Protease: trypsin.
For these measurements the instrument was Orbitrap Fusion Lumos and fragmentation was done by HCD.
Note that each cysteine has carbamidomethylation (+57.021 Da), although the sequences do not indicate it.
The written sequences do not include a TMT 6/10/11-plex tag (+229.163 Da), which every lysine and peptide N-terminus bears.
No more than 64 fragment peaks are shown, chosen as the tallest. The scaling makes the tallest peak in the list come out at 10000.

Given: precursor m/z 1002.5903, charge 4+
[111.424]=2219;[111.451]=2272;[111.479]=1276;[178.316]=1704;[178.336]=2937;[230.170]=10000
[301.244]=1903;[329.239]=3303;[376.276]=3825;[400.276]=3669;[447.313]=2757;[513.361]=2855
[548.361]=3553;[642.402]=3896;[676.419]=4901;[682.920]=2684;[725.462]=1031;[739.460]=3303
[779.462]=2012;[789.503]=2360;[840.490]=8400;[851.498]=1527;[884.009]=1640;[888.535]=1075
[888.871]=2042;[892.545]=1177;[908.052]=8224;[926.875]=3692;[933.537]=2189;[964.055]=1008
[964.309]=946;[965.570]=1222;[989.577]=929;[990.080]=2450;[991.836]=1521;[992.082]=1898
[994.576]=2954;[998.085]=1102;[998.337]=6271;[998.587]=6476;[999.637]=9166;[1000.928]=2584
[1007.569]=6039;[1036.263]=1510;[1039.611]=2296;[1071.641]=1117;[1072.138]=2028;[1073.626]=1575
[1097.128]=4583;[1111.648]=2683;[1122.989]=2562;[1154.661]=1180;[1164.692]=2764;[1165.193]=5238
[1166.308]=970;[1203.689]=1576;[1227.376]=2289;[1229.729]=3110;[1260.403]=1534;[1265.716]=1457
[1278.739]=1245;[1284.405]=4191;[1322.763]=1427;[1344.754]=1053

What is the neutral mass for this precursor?
That works out to 4006.332 Da: (m/z − 1.00728) × 4.

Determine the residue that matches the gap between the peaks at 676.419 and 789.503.
The spacing comes out at 113.084. That corresponds to leucine or isoleucine (L/I), residue mass 113.084.

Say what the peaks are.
{"y1 +K": 376.276, "y2 +A": 447.313, "y3 +T": 548.361, "y4 +Q": 676.419, "y5 +I": 789.503, "y7 +PL": 999.637, "y9 +TE": 1229.729, "y10 +D": 1344.754, "y12²⁺ +IK": 908.052, "y13²⁺ +D": 965.570, "y15²⁺ +LV": 1071.641, "y17²⁺ +SV": 1164.692, "y19²⁺ +SD": 1265.716, "y21³⁺ +KI": 1000.928, "b1 +V": 329.239, "b2 +A": 400.276, "b3 +I": 513.361, "b4 +E": 642.402, "b5 +H": 779.462, "b6 +L": 892.545, "b7 +D": 1007.569, "b8²⁺ +K": 682.920, "b9²⁺ +I": 739.460, "b11²⁺ +SD": 840.490, "b12²⁺ +S": 884.009, "b13²⁺ +V": 933.537, "b14²⁺ +L": 990.080, "b15²⁺ +V": 1039.611, "b16²⁺ +D": 1097.128, "b18³⁺ +IK": 888.535, "b19³⁺ +D": 926.875, "b23³⁺": 1073.626, "y8-NH3": 1111.648, "a1": 301.244, "p-H2O⁴⁺": 998.085, "p-NH3⁴⁺": 998.337, "cleaved tag": 230.170, "b18³⁺ isotope": 888.871, "p-NH3⁴⁺ isotope": 998.587, "y15²⁺ isotope": 1072.138, "y17²⁺ isotope": 1165.193}

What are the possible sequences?
VAIEHLDKISDSVLVDIKDTEPLIQTAK - near certain

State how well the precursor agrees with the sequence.
m/z (calc) = 1002.5917; error = -1.4 ppm.

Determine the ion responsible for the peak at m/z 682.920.
Peak m/z 682.920 -> b8²⁺: the first 8 residues (VAIEHLDK), charge 2+.